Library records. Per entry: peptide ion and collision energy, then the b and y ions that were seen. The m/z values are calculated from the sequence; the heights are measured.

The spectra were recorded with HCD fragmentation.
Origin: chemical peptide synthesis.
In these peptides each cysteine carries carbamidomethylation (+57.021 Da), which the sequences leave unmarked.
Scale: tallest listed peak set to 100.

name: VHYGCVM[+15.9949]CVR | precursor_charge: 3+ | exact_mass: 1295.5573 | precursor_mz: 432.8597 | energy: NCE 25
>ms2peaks
(175.119, 16) = y1
(217.613, 2) = y3^2+
(237.135, 26) = b2
(274.187, 16) = y2
(291.130, 13) = y4^2+
(309.129, 15) = b5^2+
(340.665, 12) = y5^2+
(358.663, 5) = b6^2+
(400.198, 9) = b3
(420.680, 4) = y6^2+
(432.181, 7) = b7^2+
(434.218, 100) = y3
(449.191, 1) = y7^2+
(457.219, 6) = b4
(530.722, 5) = y8^2+
(581.253, 93) = y4
(599.252, 2) = y9^2+
(617.250, 73) = b5
(680.322, 11) = y5
(716.318, 39) = b6
(863.354, 2) = b7

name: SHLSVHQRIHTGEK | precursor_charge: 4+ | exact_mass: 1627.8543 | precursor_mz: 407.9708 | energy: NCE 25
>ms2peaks
(147.113, 30) = y1
(225.098, 76) = b2
(323.514, 8) = y8^3+
(331.174, 11) = b6^2+
(333.177, 10) = y3
(338.182, 13) = b3
(369.200, 19) = y9^3+
(399.220, 47) = b10^3+
(402.223, 9) = y10^3+
(431.234, 19) = y11^3+
(434.225, 14) = y4
(468.928, 100) = y12^3+
(484.767, 44) = y8^2+
(494.924, 49) = b13^3+
(553.297, 37) = y9^2+
(602.831, 19) = y10^2+
(646.347, 33) = y11^2+
(677.360, 7) = b12^2+

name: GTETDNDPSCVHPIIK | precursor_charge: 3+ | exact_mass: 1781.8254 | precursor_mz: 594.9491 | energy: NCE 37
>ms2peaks
(147.113, 27) = y1
(159.076, 31) = b2
(260.197, 34) = y2
(288.119, 4) = b3
(373.281, 4) = y3
(433.749, 5) = y7^2+
(470.334, 100) = y4
(477.266, 10) = y8^2+
(525.792, 58) = y9^2+
(583.305, 4) = y10^2+
(607.393, 20) = y5
(706.461, 11) = y6
(866.492, 19) = y7
(953.524, 30) = y8
(1050.576, 66) = y9
(1165.603, 5) = y10

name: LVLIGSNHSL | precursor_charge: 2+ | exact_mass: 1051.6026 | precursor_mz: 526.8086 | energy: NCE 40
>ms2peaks
(110.071, 26) = immonium H
(132.102, 2) = y1
(213.160, 100) = b2
(219.134, 3) = y2
(326.244, 14) = b3
(356.193, 29) = y3
(364.190, 1) = y7^2+
(470.236, 6) = y4
(557.268, 5) = y5
(614.289, 46) = y6
(727.373, 22) = y7
(840.457, 17) = y8
(939.526, 2) = y9

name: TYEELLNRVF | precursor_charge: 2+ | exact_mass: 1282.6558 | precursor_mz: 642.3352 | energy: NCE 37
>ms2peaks
(166.086, 21) = y1
(265.118, 55) = b2
(265.155, 4) = y2
(394.161, 12) = b3
(421.256, 13) = y3
(523.203, 7) = b4
(535.299, 38) = y4
(648.383, 60) = y5
(761.467, 51) = y6
(890.509, 58) = y7
(1019.552, 100) = y8
(1182.615, 5) = y9

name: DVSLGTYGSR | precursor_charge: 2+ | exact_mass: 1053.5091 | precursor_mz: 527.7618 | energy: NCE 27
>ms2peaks
(175.119, 3) = y1
(215.103, 33) = b2
(262.151, 1) = y2
(302.135, 22) = b3
(319.172, 6) = y3
(320.656, 1) = y6^2+
(377.198, 1) = y7^2+
(415.219, 1) = b4
(420.714, 4) = y8^2+
(470.248, 1) = y9^2+
(472.240, 1) = b5
(482.236, 11) = y4
(573.288, 1) = b6
(583.283, 13) = y5
(640.305, 100) = y6
(753.389, 25) = y7
(840.421, 87) = y8

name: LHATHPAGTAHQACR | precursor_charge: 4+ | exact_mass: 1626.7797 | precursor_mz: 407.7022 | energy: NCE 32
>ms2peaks
(175.119, 30) = y1
(248.119, 16) = y6^3+
(251.150, 58) = b2
(322.187, 14) = b3
(335.150, 24) = y2
(336.156, 43) = y5^2+
(356.838, 50) = y10^3+
(371.674, 19) = y6^2+
(402.525, 9) = y11^3+
(406.187, 75) = y3
(443.730, 12) = b9^2+
(450.709, 33) = y8^2+
(486.227, 59) = y9^2+
(534.245, 100) = y4
(534.754, 55) = y10^2+
(560.294, 12) = b5
(671.304, 33) = y5
(742.341, 20) = y6
(900.410, 19) = y8
(971.448, 19) = y9
(1068.500, 10) = y10

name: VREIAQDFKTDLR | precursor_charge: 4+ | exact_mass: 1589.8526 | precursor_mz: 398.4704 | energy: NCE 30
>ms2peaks
(175.119, 13) = y1
(193.113, 3) = b3^2+
(249.655, 1) = b4^2+
(252.642, 1) = y4^2+
(256.177, 9) = b2
(285.174, 1) = b5^2+
(288.203, 100) = y2
(316.690, 11) = y5^2+
(385.219, 45) = b3
(390.224, 19) = y6^2+
(403.230, 9) = y3
(447.738, 12) = y7^2+
(497.935, 2) = y12^3+
(498.303, 49) = b4
(504.278, 38) = y4
(511.767, 5) = y8^2+
(547.285, 8) = y9^2+
(569.341, 19) = b5
(632.373, 15) = y5
(697.399, 1) = b6
(779.441, 7) = y6
(812.426, 1) = b7
(894.468, 5) = y7

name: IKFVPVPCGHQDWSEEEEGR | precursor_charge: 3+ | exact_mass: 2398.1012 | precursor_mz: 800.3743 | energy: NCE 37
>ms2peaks
(175.119, 14) = y1
(232.140, 24) = y2
(242.186, 33) = b2
(361.183, 14) = y3
(389.255, 34) = b3
(488.323, 8) = b4
(490.226, 10) = y4
(619.268, 16) = y5
(701.287, 8) = y11^2+
(729.798, 11) = y12^2+
(748.311, 10) = y6
(809.813, 15) = y13^2+
(835.343, 32) = y7
(858.339, 100) = y14^2+
(956.400, 9) = y16^2+
(1021.422, 38) = y8
(1136.449, 30) = y9
(1264.508, 31) = y10
(1401.567, 9) = y11
(1458.588, 13) = y12
(1715.671, 13) = y14